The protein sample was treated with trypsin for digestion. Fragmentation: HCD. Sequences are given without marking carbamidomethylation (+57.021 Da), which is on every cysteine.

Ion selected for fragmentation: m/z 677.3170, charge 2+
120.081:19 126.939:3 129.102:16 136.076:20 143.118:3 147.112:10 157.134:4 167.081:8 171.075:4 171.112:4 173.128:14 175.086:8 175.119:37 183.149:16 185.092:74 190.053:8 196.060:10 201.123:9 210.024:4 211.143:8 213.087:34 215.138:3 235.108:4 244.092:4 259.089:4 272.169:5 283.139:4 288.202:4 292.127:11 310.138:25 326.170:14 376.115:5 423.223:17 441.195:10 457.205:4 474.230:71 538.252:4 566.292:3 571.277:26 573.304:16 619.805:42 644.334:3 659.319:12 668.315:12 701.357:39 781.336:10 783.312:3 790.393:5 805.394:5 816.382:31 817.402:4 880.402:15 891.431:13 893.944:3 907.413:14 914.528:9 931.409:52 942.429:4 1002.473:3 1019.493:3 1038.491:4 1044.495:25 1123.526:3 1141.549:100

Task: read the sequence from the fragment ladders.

Charge 2+ and m/z 677.3170 put the neutral mass of the precursor at 1352.619 Da.

Series: y; read from: C-terminus; start: water plus a proton (19.018):
y1 175.119: +156.101 = R
y? 474.230: +299.111 = a gap (residues unknown)
y? 573.304: +99.074 = V
y? 644.334: +71.030 = A
y? 701.357: +57.023 = G
y? 816.382: +115.025 = D
y? 931.409: +115.027 = D
y? 1044.495: +113.086 = L/I
y? 1141.549: +97.054 = P
Delta (MH+ - last y): 212.08 = possibly D + P

Reading the b ions from the N-terminus, with a proton (1.007) as the start:
b2 213.087: +212.080 = possibly D + P
b3 310.138: +97.051 = P
b4 423.223: +113.085 = L/I
b5 538.252: +115.029 = D
b? 781.336: +243.084 = possibly D + Q, or E + N, or G + W
b? 880.402: +99.066 = V

Sequence with mass gaps: {212.080}PLDDGAV{299.111}R. L = Leu or Ile.

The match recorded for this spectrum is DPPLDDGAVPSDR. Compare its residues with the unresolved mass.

DP weighs 212.080, for the gap of 212.080.
PSD weighs 299.112, for the gap of 299.111.
Calculated mass 1352.621 Da; observed 1352.619 Da.

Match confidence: near certain, 99%
Annotation: y_11 1141.549, a_2 185.092, y_4 474.230, y_9 931.409, y_12++ 619.805, y_7 701.357, y_1 175.119, b_2 213.087, y_8 816.382, y_11++ 571.277, y_10 1044.495, b_3 310.138, b_4 423.223, PL-CO internal 183.149, y_5 573.304, b_9 880.402, PLD internal 326.170, precursor-H2O++ 668.315, b_3-H2O 292.127, PLDD internal 441.195, b_8 781.336, PL internal 211.143, AV internal 171.112, b_5 538.252, y_4-NH3 457.205, DGA internal 244.092, y_6 644.334, AV-CO internal 143.118, y_11-H2O 1123.526